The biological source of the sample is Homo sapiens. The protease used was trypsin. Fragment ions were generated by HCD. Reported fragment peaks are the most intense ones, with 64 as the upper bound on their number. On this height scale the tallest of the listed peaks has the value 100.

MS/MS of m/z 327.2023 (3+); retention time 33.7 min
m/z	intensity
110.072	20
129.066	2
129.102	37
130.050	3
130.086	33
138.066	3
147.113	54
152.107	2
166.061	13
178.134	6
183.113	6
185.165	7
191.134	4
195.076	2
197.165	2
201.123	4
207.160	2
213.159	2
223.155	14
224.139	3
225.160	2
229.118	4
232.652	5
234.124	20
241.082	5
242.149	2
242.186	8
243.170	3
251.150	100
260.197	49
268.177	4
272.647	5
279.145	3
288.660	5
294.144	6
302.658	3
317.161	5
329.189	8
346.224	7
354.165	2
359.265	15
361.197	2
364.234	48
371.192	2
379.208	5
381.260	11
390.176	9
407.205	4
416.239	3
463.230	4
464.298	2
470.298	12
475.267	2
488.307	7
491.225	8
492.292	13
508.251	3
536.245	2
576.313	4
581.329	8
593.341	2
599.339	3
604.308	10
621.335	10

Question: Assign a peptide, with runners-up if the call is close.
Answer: LHLQQ(deam)VLK
P(correct): 99%

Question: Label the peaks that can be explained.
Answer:
y1: 147.11
y2: 260.20
y3: 359.27
y4: 488.31
b2: 251.15
b3: 364.23
b4: 492.29
b5: 621.34
y1-H2O: 129.10
y1-NH3: 130.09
y2-H2O: 242.19
y2-NH3: 243.17
y4-H2O: 470.30
y5-NH3: 599.34
b3-H2O: 346.22
b4-NH3: 475.27
b5-NH3: 604.31
b5-NH3++: 302.66
a2: 223.16
a4: 464.30
a5: 593.34
internal VL-CO: 185.17
internal Q(deam)V-CO: 201.12
internal VL: 213.16
internal Q(deam)V: 229.12
internal LQ: 242.15
internal LQQ(deam): 371.19
internal HLQ: 379.21
internal HLQQ(deam): 508.25
imm. H: 110.07

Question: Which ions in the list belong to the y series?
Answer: y1, y2, y3 and y4.

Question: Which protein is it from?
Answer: Phosphoethanolamine/phosphocholine phosphatase (PHOSPHO1, Q8TCT1), residues 258 to 265.

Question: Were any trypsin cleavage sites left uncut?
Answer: Missed sites: 0.

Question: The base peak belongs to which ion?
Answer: The peak at m/z 251.150 is assigned to b2, which represents the first 2 residues (LH), charge 1+.